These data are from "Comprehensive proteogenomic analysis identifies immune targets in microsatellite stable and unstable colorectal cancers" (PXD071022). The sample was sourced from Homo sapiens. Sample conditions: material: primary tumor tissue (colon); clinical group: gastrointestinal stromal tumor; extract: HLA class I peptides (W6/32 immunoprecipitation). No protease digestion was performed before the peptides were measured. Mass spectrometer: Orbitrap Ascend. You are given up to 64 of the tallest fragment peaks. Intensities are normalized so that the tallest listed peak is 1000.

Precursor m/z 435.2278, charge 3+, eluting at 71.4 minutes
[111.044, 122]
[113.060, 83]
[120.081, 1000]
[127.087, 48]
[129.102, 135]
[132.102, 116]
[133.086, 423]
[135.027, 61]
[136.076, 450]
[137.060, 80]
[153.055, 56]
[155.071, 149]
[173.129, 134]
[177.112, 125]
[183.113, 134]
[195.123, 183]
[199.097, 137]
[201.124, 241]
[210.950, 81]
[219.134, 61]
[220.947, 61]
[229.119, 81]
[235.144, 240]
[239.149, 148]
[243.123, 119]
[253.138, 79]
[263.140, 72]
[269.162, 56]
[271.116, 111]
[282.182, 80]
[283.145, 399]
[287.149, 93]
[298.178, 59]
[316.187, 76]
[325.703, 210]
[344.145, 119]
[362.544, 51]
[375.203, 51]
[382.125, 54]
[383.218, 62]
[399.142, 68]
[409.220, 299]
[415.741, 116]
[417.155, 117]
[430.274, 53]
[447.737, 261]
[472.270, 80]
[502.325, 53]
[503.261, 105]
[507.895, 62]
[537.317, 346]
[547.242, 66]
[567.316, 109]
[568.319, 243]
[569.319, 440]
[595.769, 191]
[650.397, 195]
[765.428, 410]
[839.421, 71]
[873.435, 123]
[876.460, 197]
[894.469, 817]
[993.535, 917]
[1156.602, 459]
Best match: FYVEDLKARY 99%
Modified residues: none
Share of listed intensity explained: 58%
Bond coverage: 7 of 9
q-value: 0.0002
Taxon: Homo sapiens
Assignments:
[111.044, 122] "n/a"
[113.060, 83] "n/a"
[120.081, 1000] "imm(F)"
[127.087, 48] "n/a"
[129.102, 135] "n/a"
[132.102, 116] "n/a"
[133.086, 423] "n/a"
[135.027, 61] "n/a"
[136.076, 450] "imm(Y)"
[137.060, 80] "n/a"
[153.055, 56] "n/a"
[155.071, 149] "n/a"
[173.129, 134] "n/a"
[177.112, 125] "n/a"
[183.113, 134] "n/a"
[195.123, 183] "n/a"
[199.097, 137] "n/a"
[201.124, 241] "int(VE-CO)"
[210.950, 81] "n/a"
[219.134, 61] "n/a"
[220.947, 61] "n/a"
[229.119, 81] "int(VE)"
[235.144, 240] "int(YV-CO)"
[239.149, 148] "n/a"
[243.123, 119] "n/a"
[253.138, 79] "n/a"
[263.140, 72] "int(YV)"
[269.162, 56] "y4(2+)"
[271.116, 111] "n/a"
[282.182, 80] "n/a"
[283.145, 399] "a2"
[287.149, 93] "n/a"
[298.178, 59] "n/a"
[316.187, 76] "n/a"
[325.703, 210] "y5(2+)"
[344.145, 119] "int(VED)"
[362.544, 51] "n/a"
[375.203, 51] "n/a"
[382.125, 54] "n/a"
[383.218, 62] "y6(2+)"
[399.142, 68] "n/a"
[409.220, 299] "y3"
[415.741, 116] "n/a"
[417.155, 117] "n/a"
[430.274, 53] "n/a"
[447.737, 261] "y7(2+)"
[472.270, 80] "n/a"
[502.325, 53] "n/a"
[503.261, 105] "n/a"
[507.895, 62] "n/a"
[537.317, 346] "y4"
[547.242, 66] "n/a"
[567.316, 109] "n/a"
[568.319, 243] "n/a"
[569.319, 440] "n/a"
[595.769, 191] "n/a"
[650.397, 195] "y5"
[765.428, 410] "y6"
[839.421, 71] "n/a"
[873.435, 123] "n/a"
[876.460, 197] "y7-H2O"
[894.469, 817] "y7"
[993.535, 917] "y8"
[1156.602, 459] "y9"